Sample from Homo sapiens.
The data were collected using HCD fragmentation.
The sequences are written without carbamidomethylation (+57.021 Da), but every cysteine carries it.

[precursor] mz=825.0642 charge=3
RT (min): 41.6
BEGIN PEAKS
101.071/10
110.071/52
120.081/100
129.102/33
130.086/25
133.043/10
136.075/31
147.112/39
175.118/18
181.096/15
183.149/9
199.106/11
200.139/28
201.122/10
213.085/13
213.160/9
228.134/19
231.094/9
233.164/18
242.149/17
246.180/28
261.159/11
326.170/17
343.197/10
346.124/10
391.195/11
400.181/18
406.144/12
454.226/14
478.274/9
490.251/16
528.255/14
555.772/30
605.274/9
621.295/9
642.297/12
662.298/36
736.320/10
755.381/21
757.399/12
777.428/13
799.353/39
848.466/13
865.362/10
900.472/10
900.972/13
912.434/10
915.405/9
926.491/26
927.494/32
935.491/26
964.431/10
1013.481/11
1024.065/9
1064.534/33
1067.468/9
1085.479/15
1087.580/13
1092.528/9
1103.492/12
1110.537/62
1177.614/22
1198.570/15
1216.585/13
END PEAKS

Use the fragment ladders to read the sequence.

In neutral form, the 3+ precursor at m/z 825.0642 has a mass of 2472.171 Da.

y ladder (C-terminus first), start = water + proton (19.018):
y1 147.112: +128.094 = K
y2 246.180: +99.068 = V
y4 490.251: +244.071 = a gap that could be D + E, or M(+15.99) + P
y5 605.274: +115.023 = a gap consistent with D
y6 662.298: +57.024 = G
y7 799.353: +137.055 = H
y8 912.434: +113.081 = L/I
y9 1013.481: +101.047 = T
y10 1110.537: +97.056 = P
MH+ minus the last y ion: 1362.64 = a gap that this step does not resolve

b ladder from the N-terminus, baseline proton = 1.007:
b2 228.134: +227.127 = a gap that could be A + R, or L/I + N, or Q + V
b3 391.195: +163.061 = Y
b4 528.255: +137.060 = H
b5 642.297: +114.042 = N
b6 755.381: +113.084 = L/I
b7 915.405: +160.024 = C(+57.02)
b9 1103.492: +188.087 = a gap that could be S + T

Given the precursor mass, the b ion at 1103.492 and the y ion at 1110.537 break bonds that are 260.16 apart: a gap that could be F + L/I

Reading, N- to C-terminus: [227.127]YHNLC[188.087][260.16]PTLHG[115.023][244.071]VK (unresolved stretches are given as masses). Leu and Ile weigh the same, so both are written L.

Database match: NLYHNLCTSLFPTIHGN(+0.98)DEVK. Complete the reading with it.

The gap of 227.127 is NL, calculated 227.127.
The gap of 188.087 is TS, calculated 188.080.
The gap of 260.16 is LF, calculated 260.152.
The gap of 115.023 is N(+0.98), calculated 115.027.
The gap of 244.071 is DE, calculated 244.070.
The peptide's calculated mass is 2472.174 Da.

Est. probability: 99%
Peak assignments:
147.112 → y1
246.180 → y2
490.251 → y4
605.274 → y5
662.298 → y6
799.353 → y7
400.181 → y7²⁺
912.434 → y8
1013.481 → y9
1110.537 → y10
555.772 → y10²⁺
228.134 → b2
391.195 → b3
528.255 → b4
642.297 → b5
755.381 → b6
915.405 → b7
1103.492 → b9
129.102 → y1-H2O
130.086 → y1-NH3
1092.528 → y10-H2O
1085.479 → b9-H2O
1198.570 → b10-H2O
200.139 → a2
181.096 → int PT-H2O
199.106 → int PT
201.122 → int SL
233.164 → int LF-CO
261.159 → int LF
621.295 → int PTIHGN(+0.98)
110.071 → imm(H)
120.081 → imm(F)
133.043 → imm(C(cam))
136.075 → imm(Y)